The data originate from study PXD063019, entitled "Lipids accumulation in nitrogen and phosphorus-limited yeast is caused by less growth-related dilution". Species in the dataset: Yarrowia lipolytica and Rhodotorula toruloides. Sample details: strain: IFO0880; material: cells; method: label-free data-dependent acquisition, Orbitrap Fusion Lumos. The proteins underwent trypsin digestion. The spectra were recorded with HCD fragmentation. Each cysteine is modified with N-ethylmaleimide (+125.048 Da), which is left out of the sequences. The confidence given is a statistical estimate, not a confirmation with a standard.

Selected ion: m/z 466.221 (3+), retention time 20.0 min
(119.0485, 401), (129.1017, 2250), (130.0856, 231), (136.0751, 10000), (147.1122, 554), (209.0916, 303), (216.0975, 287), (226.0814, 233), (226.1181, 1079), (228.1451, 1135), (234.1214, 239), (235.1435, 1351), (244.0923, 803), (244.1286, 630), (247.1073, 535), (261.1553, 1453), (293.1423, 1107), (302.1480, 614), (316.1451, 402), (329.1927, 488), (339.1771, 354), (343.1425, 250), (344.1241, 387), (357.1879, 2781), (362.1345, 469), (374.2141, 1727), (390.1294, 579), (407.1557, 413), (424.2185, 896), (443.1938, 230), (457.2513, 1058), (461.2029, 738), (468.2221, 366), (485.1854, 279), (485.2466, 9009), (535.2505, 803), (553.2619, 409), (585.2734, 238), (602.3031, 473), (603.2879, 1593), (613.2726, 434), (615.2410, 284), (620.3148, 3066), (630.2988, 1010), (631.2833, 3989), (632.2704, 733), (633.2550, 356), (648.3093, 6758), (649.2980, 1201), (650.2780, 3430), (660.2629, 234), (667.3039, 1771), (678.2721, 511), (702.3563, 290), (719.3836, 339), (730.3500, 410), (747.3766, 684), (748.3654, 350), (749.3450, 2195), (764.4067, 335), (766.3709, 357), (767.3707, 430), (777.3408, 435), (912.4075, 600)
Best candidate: RAEQYVN[-17.0265]EYNK
Estimated confidence: moderate, 70%
Could also be: nothing close
Observed mass: 1395.641 Da
Peak identities: y1-H2O+ at 129.1017, y1-NH3+ at 130.0856, immonium Y at 136.0751, y1+ at 147.1122, b2+ at 228.1451, b4-H2O++ at 234.1214, y2-NH3+ at 244.1286, y2+ at 261.1553, b5-NH3++ at 316.1451, a3+ at 329.1927, b3-H2O+ at 339.1771, b3+ at 357.1879, int N[-17.0265]EY at 390.1294, int EYN at 407.1557, y3+ at 424.2185, a4+ at 457.2513, b4-NH3+ at 468.2221, b4+ at 485.2466, y4-H2O+ at 535.2505, y4+ at 553.2619, a5+ at 620.3148, b5-H2O+ at 630.2988, b5-NH3+ at 631.2833, y5-H2O+ at 632.2704, y5-NH3+ at 633.2550, b5+ at 648.3093, y5+ at 650.2780, a6+ at 719.3836, b6-NH3+ at 730.3500, b6+ at 747.3766, y6+ at 749.3450, y7+ at 912.4075